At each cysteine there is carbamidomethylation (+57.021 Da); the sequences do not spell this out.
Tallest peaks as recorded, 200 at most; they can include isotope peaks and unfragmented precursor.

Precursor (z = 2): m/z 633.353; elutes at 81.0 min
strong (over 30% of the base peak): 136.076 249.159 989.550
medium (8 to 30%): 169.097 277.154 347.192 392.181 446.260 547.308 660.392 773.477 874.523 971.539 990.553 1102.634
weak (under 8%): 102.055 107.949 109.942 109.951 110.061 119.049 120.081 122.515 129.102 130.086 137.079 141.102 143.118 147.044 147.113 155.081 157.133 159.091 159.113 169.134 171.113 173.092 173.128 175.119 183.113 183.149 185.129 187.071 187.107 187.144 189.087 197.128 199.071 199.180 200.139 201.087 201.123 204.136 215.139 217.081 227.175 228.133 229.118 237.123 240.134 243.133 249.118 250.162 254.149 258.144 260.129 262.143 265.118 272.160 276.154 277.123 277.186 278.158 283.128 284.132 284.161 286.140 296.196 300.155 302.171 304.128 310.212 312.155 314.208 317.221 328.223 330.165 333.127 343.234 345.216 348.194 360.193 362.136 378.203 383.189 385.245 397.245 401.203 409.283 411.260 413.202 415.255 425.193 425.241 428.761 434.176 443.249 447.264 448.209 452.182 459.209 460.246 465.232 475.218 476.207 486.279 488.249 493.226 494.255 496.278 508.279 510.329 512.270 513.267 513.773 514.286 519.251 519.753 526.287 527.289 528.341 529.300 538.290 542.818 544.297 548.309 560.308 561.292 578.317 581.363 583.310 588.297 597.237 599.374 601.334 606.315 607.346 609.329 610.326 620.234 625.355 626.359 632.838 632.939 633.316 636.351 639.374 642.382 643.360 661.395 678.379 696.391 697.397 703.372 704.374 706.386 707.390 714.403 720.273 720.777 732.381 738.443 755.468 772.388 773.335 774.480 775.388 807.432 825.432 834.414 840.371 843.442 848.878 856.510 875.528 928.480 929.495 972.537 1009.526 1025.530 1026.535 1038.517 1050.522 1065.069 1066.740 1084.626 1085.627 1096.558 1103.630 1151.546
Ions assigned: y1 147.113; y2 276.154; y3 347.192; y4 446.260; y5 547.308; y6 660.392; y7 773.477; y8 874.523; y9 989.550; y10 1102.634; b2 277.154; b3 392.181; b4 493.226; b5 606.315; y1-H2O 129.102; y1-NH3 130.086; y2-H2O 258.144; y3-NH3 330.165; y5-H2O 529.300; y6-H2O 642.382; y6-NH3 643.360; y7-H2O 755.468; y8-H2O 856.510; y8-H2O^2 428.761; y9-H2O 971.539; y10-H2O 1084.626; y10-H2O^2 542.818; b4-H2O 475.218; b5-H2O 588.297; a2 249.159; a4 465.232; a5 578.317; int(VA-CO) 143.118; int(VA) 171.113; int(AE-CO) 173.092; int(TV-CO) 173.128; int(TV-H2O) 183.113; int(TL-CO) 187.144; int(DT-CO) 189.087; int(TL-H2O) 197.128; int(DT-H2O) 199.071; int(LL-CO) 199.180; int(AE) 201.087; int(TV) 201.123; int(TL) 215.139; int(DT) 217.081; int(LL) 227.175; int(LD) 229.118; int(TVA-H2O) 254.149; int(TVA) 272.160; int(LTV-H2O) 296.196; int(VAE) 300.155; int(TLL-H2O) 310.212; int(LTV) 314.208; int(TLL) 328.223; int(LTVA) 385.245; int(TVAE) 401.203; int(LDTL) 443.249; Imm-E 102.055; Imm-Y 136.076; Imm-Y 13C 137.079; a2 13C 250.162; b2 13C 278.158; y3 13C 348.194; y4 13C 447.264; y5 13C 548.309; y6 13C 661.395; y7 13C 774.480; y8 13C 875.528; y9-H2O 13C 972.537; y9 13C 990.553; y10-H2O 13C 1085.627; y10 13C 1103.630
Best match: YLDTLLTVAEK [0.99]
Molecular formula: C58H96N12O19
Share of listed intensity explained: 77%
Backbone bonds with an ion: 10 of 10
Order taken from the database: none

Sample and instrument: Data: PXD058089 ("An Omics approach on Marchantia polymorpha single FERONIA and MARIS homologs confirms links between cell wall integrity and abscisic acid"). In terms of species, the sample is from Marchantia polymorpha. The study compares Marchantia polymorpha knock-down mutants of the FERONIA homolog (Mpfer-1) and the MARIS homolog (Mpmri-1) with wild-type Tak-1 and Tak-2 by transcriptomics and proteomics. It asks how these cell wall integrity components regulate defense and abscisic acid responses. Sample details: run type: fraction series; material: thallus with rhizoids; pooled conditions: Tak-1, Tak-2, Mpfer-1, Mpmri-1; extract: strong cation exchange fractionation; fraction: SCX fraction 5. For digestion, trypsin was used. Instrument = Q Exactive Plus; fragmentation = HCD.